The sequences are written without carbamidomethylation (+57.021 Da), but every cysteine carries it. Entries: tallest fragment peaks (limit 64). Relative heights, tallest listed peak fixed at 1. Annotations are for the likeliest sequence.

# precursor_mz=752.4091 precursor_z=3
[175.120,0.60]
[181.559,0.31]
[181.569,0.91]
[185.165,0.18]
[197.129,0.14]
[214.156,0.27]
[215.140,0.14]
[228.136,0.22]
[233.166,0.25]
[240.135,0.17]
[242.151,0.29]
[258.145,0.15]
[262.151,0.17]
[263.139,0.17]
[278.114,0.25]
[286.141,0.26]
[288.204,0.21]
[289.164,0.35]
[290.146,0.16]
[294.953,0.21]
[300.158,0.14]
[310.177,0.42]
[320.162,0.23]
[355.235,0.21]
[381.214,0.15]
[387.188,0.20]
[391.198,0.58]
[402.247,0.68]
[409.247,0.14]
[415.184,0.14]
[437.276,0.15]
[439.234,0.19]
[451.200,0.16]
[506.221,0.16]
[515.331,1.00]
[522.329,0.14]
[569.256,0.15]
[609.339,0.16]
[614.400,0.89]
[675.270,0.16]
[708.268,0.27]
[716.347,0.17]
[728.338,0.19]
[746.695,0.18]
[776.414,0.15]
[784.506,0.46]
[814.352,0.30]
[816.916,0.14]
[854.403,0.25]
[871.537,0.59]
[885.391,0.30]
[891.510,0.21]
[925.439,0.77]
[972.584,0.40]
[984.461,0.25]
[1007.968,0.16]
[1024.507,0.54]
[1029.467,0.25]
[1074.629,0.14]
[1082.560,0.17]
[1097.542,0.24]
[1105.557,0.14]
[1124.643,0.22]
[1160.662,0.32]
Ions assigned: 175.120 (y(1)) | 289.164 (y(2)) | 402.247 (y(3)) | 515.331 (y(4)) | 614.400 (y(5)) | 784.506 (y(6)) | 871.537 (y(7)) | 972.584 (y(8)) | 1160.662 (y(10)) | 320.162 (b(3)) | 387.188 (internal K[Acetyl]ES) | 415.184 (internal DK[Acetyl]E)
Best hit: VGYFTLDK[Acetyl]ESTTSK[Acetyl]VILNR [highly likely, 90%]
Elemental formula: C101H163N25O33; Precursor error: +9.3 ppm; Intensity explained: 32%; Protein match: Glutamine--tRNA ligase (GLN4, P13188); Organism: Saccharomyces cerevisiae

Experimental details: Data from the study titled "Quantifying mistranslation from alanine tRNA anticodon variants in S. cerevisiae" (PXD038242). The biological material was derived from Saccharomyces cerevisiae. Recorded for this sample: material: cells; medium: medium lacking leucine and uracil. The peptides result from digestion with trypsin. The spectra come from Orbitrap Eclipse, and fragmentation was by HCD.